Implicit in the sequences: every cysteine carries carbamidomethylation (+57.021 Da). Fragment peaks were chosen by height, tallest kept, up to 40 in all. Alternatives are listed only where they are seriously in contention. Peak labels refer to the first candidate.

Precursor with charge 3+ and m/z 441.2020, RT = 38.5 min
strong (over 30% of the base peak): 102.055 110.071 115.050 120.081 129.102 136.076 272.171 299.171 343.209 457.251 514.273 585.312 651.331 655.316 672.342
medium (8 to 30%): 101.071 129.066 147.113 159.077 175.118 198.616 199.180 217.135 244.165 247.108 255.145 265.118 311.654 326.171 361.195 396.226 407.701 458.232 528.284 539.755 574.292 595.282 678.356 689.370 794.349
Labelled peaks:
175.118  y1 +R
457.251  y4 +PGQ
514.273  y5 +G
651.331  y6 +H
326.171  y6^2
407.701  y7^2 +Y
539.755  y9^2 +YT
115.050  b2 +GG
101.071  Q immonium
102.055  E immonium
110.071  H immonium
136.076  Y immonium
Likeliest peptide: GGEYTYHGPGQR
How sure: 99%
Molecular formula: C57H80N18O19
Theoretical neutral mass: 1320.5847 Da
Precursor error: -0.4 ppm
Share of listed intensity explained: 39%
Bonds covered: 7 of 11
Neutral mass: 1320.584 Da

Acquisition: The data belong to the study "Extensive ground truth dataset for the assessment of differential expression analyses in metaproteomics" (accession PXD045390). The enzyme used for digestion was trypsin. Acquired on Orbitrap Exploris 480 with HCD.